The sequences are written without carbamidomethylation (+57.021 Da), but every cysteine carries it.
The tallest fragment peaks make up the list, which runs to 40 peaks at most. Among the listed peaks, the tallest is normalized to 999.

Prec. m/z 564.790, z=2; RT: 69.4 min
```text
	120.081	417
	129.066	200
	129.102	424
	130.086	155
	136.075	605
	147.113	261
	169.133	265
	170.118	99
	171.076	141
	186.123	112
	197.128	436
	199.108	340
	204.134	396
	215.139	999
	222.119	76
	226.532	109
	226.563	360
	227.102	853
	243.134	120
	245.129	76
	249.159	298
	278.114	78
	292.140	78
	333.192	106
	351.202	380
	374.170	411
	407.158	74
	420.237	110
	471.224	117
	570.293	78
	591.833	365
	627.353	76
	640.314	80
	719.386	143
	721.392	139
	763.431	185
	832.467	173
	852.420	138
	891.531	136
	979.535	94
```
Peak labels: 147.113 y1, 333.192 y2, 852.420 y6, 129.102 y1-H2O, 130.086 y1-NH3, 374.170 b3-NH3, 249.159 a2, 407.158 int NYE, 136.075 imm(Y)
Assignment: YINYELWK, probability 65% / none of these, probability 35%
Precursor neutral mass: 1127.565 Da

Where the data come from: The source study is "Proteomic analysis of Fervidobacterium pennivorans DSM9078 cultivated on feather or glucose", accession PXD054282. Taxon: Fervidobacterium pennivorans DSM 9078. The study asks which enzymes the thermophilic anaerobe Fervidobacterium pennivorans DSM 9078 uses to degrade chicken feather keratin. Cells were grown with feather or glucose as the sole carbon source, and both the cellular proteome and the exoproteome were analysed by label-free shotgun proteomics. The sample: strain: DSM 9078; genome: CP003260. Enzyme used for proteolysis: trypsin. Measured on Orbitrap Exploris 480.